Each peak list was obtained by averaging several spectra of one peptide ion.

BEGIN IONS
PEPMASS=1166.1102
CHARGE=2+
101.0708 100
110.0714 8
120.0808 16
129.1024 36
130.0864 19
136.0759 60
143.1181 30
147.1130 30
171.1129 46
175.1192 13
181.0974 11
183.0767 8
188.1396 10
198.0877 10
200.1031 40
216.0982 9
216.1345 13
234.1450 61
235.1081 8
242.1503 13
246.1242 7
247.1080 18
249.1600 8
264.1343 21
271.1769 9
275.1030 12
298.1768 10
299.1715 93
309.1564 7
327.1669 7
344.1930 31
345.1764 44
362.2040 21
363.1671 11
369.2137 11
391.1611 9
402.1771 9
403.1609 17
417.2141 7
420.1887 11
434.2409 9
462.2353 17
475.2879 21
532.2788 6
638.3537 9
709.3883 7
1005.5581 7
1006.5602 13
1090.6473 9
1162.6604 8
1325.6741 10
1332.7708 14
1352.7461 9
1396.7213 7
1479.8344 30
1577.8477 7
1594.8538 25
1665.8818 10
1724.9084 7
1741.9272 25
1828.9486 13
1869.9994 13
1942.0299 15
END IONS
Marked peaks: 147.1130 (y1); 234.1450 (y2); 362.2040 (y3); 475.2879 (y4); 638.3537 (y5); 709.3883 (y6); 1006.5602 (y9); 1162.6604 (y10); 1332.7708 (y12); 1479.8344 (y13); 1594.8538 (y14); 1741.9272 (y15); 1869.9994 (y16); 171.1129 (b2); 299.1715 (b3); 462.2353 (b4); 1325.6741 (b11); 129.1024 (y1-H2O); 130.0864 (y1-NH3); 216.1345 (y2-H2O); 344.1930 (y3-H2O); 345.1764 (y3-NH3); 1577.8477 (y14-NH3); 1724.9084 (y15-NH3); 143.1181 (a2); 271.1769 (a3); 434.2409 (a4); 198.0877 (int QS-H2O); 200.1031 (int AQ); 216.0982 (int QS); 235.1081 (int AY); 242.1503 (int LQ); 298.1768 (int PSL); 363.1671 (int AQY); 369.2137 (int PSLA); 391.1611 (int QFD); 420.1887 (int QYQ); 532.2788 (int PSLAY); 101.0708 (Q immonium); 120.0808 (F immonium); 136.0759 (Y immonium)
First choice: VAQYQFDFGLRPSLAYLQSK - high, 99%
Mods: none
Theoretical neutral mass: 2330.2059 Da
Protein: Outer membrane porin C (ompC, P06996)
Protein's organism: Escherichia coli

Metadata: Material from Escherichia coli was analysed. The experiment used HCD for fragmentation.